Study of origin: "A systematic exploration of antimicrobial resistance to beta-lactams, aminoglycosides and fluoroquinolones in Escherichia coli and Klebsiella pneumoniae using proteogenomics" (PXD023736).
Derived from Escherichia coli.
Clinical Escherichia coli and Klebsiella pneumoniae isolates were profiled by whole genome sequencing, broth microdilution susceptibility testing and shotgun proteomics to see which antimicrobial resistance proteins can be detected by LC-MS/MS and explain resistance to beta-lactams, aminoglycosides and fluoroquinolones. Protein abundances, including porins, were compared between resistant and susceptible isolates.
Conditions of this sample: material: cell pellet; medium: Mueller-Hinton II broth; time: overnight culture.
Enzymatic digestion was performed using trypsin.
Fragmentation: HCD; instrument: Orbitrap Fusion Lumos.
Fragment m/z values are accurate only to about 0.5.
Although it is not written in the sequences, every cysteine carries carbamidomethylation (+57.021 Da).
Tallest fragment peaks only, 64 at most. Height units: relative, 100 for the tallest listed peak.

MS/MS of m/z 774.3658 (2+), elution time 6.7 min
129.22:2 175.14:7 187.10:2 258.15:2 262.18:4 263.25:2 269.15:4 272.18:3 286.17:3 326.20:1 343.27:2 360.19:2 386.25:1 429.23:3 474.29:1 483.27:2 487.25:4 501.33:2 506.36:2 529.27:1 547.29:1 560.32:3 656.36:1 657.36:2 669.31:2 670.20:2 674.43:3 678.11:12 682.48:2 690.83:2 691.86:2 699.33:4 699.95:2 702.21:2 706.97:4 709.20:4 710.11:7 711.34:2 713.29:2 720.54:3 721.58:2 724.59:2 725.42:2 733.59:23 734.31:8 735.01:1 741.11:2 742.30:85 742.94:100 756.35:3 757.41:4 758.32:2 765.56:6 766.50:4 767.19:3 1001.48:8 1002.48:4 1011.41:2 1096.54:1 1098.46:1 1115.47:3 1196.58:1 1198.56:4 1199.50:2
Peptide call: ERM(ox)NPETNSIANR
Confidence: almost certain
Formula: C60H102N22O24S
Error: +0.8 ppm
Share of listed intensity explained: 17%
Cleavages seen: 8 of 12
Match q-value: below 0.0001
Protein match: NADH-quinone oxidoreductase subunit A (nuoA, P0AFC5)
Organism: Escherichia coli
Residues the ladder does not order: P5-T7, S9-I10, A11-N12
What each peak is: y1 175.14 | a2 258.15 | b2-NH3 269.15 | y2-NH3 272.18 | b2 286.17 | y3 360.19 | y9++ 501.33 | y5 560.32 | y6 674.43 | y12++ 710.11 | b6-NH3 756.35 | y7-H2O 757.41 | parent-H2O++ 765.56 | y9 1001.48 | y9 isotope 1002.48 | y10 1115.47